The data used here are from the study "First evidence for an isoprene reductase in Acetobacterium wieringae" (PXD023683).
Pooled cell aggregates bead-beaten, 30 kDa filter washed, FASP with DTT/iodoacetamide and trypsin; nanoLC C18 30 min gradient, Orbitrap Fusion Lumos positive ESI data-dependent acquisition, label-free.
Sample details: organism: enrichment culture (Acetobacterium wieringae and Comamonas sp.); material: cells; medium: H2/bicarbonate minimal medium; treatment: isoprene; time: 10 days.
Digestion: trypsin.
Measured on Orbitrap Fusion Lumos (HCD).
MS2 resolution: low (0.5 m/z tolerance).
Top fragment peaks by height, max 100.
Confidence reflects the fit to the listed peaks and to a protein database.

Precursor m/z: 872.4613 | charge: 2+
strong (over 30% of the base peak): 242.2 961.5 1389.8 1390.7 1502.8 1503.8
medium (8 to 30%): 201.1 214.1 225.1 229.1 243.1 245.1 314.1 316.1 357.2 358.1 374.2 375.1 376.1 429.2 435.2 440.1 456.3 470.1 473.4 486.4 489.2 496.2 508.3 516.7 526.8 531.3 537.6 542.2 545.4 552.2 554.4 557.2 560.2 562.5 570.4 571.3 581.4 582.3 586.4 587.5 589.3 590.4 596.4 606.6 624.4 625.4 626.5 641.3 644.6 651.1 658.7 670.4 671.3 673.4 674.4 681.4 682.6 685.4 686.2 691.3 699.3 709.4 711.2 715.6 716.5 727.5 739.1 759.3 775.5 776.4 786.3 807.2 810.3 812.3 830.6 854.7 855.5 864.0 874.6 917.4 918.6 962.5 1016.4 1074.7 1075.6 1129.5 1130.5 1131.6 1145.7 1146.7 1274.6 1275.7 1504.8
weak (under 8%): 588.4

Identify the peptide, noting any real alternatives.
LQIDEALMDELVNIK, 95%

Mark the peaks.
225.1: b2-NH3
242.2: b2
374.2: y3
375.1: y3 iso1
456.3: y4-NH3
473.4: y4
571.3: a5
581.4: b5-H2O
586.4: y5
587.5: y5 iso1
670.4: b6
715.6: y6
830.6: y7
961.5: y8
962.5: y8 iso1
1074.7: y9
1075.6: y9 iso1
1145.7: y10
1146.7: y10 iso1
1274.6: y11
1389.8: y12
1390.7: y12 iso1
1502.8: y13
1503.8: y13 iso1

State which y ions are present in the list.
y3, y4, y5, y6, y7, y8, y9, y10, y11, y12 and y13.

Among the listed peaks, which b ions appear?
b2 and b6.

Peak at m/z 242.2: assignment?
At m/z 242.2 the ion is b2, which denotes the first 2 residues (LQ), charge 1+.